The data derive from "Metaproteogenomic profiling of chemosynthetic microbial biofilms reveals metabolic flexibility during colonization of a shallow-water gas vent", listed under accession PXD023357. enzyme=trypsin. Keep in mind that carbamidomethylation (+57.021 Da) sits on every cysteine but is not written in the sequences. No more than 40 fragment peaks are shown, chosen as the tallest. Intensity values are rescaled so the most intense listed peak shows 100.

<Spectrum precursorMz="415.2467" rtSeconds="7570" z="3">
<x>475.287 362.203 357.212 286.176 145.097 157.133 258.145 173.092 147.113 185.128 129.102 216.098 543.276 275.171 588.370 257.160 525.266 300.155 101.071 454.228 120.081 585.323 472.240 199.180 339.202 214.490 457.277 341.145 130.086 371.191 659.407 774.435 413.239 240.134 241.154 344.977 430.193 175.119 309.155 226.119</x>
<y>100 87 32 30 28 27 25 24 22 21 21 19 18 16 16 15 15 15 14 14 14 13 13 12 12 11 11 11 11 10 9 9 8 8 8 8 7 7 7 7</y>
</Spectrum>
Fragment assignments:
y(1): 147.113
y(2): 275.171
y(3): 362.203
y(4): 475.287
y(5): 588.370
y(6): 659.407
y(7): 774.435
b(2): 173.092
b(3): 286.176
b(4): 357.212
b(6): 585.323
y(1)-H2O: 129.102
y(1)-NH3: 130.086
y(2)-H2O: 257.160
y(2)-NH3: 258.145
y(4)-H2O: 457.277
b(4)-H2O: 339.202
a(2): 145.097
int. AI-CO: 157.133
int. AI: 185.128
int. SQ: 216.098
int. AID: 300.155
int. AIDA: 371.191
int. IAID: 413.239
immonium Q: 101.071
Call: TAIAIDAIISQK - 99%
Elemental formula: C55H98N14O18
Mass error: -0.1 ppm
Bonds covered: 10 of 11
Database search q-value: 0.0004
Neutral mass: 1242.718 Da